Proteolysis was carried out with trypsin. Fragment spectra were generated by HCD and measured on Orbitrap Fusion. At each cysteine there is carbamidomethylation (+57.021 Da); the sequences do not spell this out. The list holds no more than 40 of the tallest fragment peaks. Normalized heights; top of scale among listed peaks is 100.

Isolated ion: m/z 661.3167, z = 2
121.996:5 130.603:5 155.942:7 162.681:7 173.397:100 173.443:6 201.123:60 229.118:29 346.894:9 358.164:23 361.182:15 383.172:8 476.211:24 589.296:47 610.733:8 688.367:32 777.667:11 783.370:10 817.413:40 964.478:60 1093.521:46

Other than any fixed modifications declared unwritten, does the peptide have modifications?
None to report.

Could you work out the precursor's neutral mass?
The calculation (m/z − 1.00728) × 2 returns 1320.619 Da.

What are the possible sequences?
DIEFEVLDEGR (near certain)

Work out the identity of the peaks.
- 361.182: y3
- 476.211: y4
- 589.296: y5
- 688.367: y6
- 817.413: y7
- 964.478: y8
- 1093.521: y9
- 229.118: b2
- 358.164: b3
- 201.123: a2

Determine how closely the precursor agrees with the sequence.
With a calculated m/z of 661.3172, the error comes to -0.7 ppm.

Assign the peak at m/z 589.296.
m/z 589.296, ion y5, the last 5 residues (LDEGR), charge 1+.

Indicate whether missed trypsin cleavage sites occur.
Zero missed sites.

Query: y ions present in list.
y3, y4, y5, y6, y7, y8 and y9.